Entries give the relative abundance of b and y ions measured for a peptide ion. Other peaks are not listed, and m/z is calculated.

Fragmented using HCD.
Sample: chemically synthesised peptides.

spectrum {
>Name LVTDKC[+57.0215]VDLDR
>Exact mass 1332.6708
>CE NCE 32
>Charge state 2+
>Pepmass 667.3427
m/e	norm. int.	Annotation
175.119	55	y1
213.160	24	b2
403.230	37	y3
453.229	31	y7^2
510.743	16	y8^2
561.266	66	y9^2
610.801	37	y10^2
617.325	31	y5
777.356	100	y6
905.451	35	y7
931.455	9	b8
1121.526	71	y9
}

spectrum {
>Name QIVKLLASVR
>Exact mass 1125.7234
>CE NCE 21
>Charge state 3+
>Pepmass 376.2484
m/e	norm. int.	Annotation
175.119	5	y1
181.113	4	y3^2
216.632	7	y4^2
242.150	3	b2
273.174	6	y5^2
274.187	10	y2
329.716	3	y6^2
341.218	1	b3
348.244	1	b6^2
361.219	51	y3
393.763	17	y7^2
432.257	100	y4
443.298	24	y8^2
499.840	4	y9^2
545.341	23	y5
658.425	16	y6
786.520	1	y7
}

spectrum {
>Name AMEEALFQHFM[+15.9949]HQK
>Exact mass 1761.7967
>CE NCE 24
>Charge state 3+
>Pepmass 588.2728
m/e	norm. int.	Annotation
147.113	8	y1
203.085	20	b2
275.171	2	y2
332.127	3	b3
461.170	3	b4
486.229	3	y7^2
532.207	2	b5
559.764	9	y8^2
616.306	11	y9^2
651.824	18	y10^2
706.334	2	y5
716.346	24	y11^2
780.867	100	y12^2
846.387	7	y13^2
}

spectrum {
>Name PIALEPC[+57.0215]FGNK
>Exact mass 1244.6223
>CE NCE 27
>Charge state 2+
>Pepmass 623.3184
m/e	norm. int.	Annotation
147.113	3	y1
211.144	58	b2
261.156	2	y2
282.181	54	b3
318.177	5	y3
361.668	1	y6^2
395.265	17	b4
426.189	1	y7^2
465.246	7	y4
482.731	1	y8^2
518.250	1	y9^2
524.308	23	b5
574.792	2	y10^2
621.361	1	b6
625.276	3	y5
722.329	92	y6
781.391	1	b7
851.372	26	y7
928.460	1	b8
964.456	30	y8
985.481	1	b9
1035.493	100	y9
1099.524	1	b10
1148.577	12	y10
}

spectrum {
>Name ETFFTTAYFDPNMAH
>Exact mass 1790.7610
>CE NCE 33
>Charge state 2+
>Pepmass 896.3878
m/e	norm. int.	Annotation
156.077	65	y1
227.114	17	y2
231.098	13	b2
378.166	21	b3
569.250	100	y5
684.277	16	y6
831.345	16	y7
994.409	22	y8
1065.446	17	y9
1166.494	9	y10
1267.541	15	y11
}

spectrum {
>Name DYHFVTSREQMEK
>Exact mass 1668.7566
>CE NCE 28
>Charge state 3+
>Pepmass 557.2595
m/e	norm. int.	Annotation
147.113	47	y1
276.155	5	y2
279.098	29	b2
416.156	37	b3
504.743	10	y8^2
554.277	23	y9^2
563.225	6	b4
627.811	100	y10^2
632.291	21	b10^2
662.293	7	b5
696.340	66	y11^2
697.812	10	b11^2
762.333	17	b12^2
1008.478	7	y8
}

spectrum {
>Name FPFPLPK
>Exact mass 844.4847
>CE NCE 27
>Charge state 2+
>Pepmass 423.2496
m/e	norm. int.	Annotation
147.113	4	y1
244.166	29	y2
245.128	30	b2
301.189	4	y5^2
349.715	100	y6^2
357.250	3	y3
392.197	5	b3
454.302	42	y4
489.250	1	b4
601.371	36	y5
698.424	34	y6
}

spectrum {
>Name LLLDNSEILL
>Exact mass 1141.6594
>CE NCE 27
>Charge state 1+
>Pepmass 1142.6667
m/e	norm. int.	Annotation
227.175	17	b2
245.186	2	y2
340.259	10	b3
358.270	2	y3
455.286	14	b4
487.313	1	y4
569.329	14	b5
656.361	15	b6
785.404	100	b7
898.488	67	b8
916.499	3	y8
1011.572	19	b9
}

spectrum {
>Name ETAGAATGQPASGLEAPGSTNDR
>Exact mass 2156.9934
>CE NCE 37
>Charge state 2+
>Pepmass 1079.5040
m/e	norm. int.	Annotation
175.119	31	y1
359.156	5	b4
501.230	5	b6
602.278	5	b7
602.284	5	y12^2
746.343	64	y7
817.380	42	y8
946.422	12	y9
1059.506	7	y10
1116.528	16	y11
1203.560	20	y12
1274.597	12	y13
1371.650	100	y14
1556.730	15	y16
1657.778	11	y17
1728.815	8	y18
}

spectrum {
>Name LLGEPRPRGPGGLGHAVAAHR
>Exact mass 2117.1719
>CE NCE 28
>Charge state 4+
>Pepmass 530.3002
m/e	norm. int.	Annotation
175.119	25	y1
227.175	11	b2
277.164	5	y5^2
312.178	6	y2
312.682	14	y6^2
381.212	7	y7^2
383.215	21	y3
454.252	71	y4
498.948	100	b15^3
522.627	80	b16^3
553.320	67	y5
555.650	23	b17^3
569.320	22	y17^3
579.329	15	b18^3
624.358	35	y6
631.342	22	y19^3
648.694	6	b20^3
669.037	23	y20^3
679.389	100	b14^2
747.918	46	b15^2
783.437	12	b16^2
904.008	6	b19^2
}